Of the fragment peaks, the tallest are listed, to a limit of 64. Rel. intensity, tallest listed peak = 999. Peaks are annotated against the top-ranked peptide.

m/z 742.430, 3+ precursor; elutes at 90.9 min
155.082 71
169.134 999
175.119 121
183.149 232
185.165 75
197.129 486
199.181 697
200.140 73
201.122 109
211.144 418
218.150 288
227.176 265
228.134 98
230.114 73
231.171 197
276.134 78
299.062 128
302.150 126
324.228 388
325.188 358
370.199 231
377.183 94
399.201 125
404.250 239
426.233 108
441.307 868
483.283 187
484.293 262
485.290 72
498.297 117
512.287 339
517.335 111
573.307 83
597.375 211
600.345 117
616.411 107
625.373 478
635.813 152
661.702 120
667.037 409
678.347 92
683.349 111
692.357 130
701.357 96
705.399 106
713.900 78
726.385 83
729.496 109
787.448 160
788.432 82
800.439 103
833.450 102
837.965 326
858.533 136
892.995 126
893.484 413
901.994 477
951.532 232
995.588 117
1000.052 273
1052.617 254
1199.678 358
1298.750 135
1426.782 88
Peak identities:
169.13  internal-PV-CO
183.15  internal-LP-CO
197.13  internal-PV
199.18  a_2+
200.14  y_2-H2O+
201.12  y_2-NH3+
211.14  internal-LP
218.15  y_2+
227.18  b_2+
228.13  internal-VQ
230.11  internal-QT
276.13  internal-FQ
324.23  b_3+
325.19  internal-PVQ
377.18  internal-QTF
404.25  y_4+
426.23  internal-PVQT
498.30  y_9++
517.34  y_5+
573.31  internal-PVQTF
600.35  y_11++
616.41  y_6+
667.04  y_18+++
705.40  y_13-NH3++
713.90  y_13++
729.50  y_7+
787.45  y_14++
837.97  y_15++
858.53  y_8+
893.00  y_16-H2O++
893.48  y_16-NH3++
901.99  y_16++
951.53  y_17++
995.59  y_9+
1000.05  y_18++
1052.62  y_10+
1199.68  y_11+
1298.75  y_12+
Putative IDs:
1) LLPVQTFQVFGHEIVISVAK - near certain, 99%
Modifications: none
Theoretical neutral mass: 2224.2620 Da
Intensity explained: 67%
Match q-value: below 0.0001
Protein match: NADH dehydrogenase subunit 9 (nad9, E6ZES7)
Position in protein: 15-34
Species: Ectocarpus siliculosus
Measured neutral mass: 2224.268 Da
Order not fixed by the main ion series: S17-V18, A19-K20

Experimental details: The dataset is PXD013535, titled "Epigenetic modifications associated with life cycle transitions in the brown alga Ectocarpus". Organism of origin: Ectocarpus siliculosus. Sample conditions: strain: Ec32; material: histones from isolated nuclei; extract: acid-extracted histones, SDS-PAGE gel band, protease digest. The proteins were cleaved with trypsin. The peptide ions were fragmented by HCD; the mass spectrometer was Q Exactive HF-X.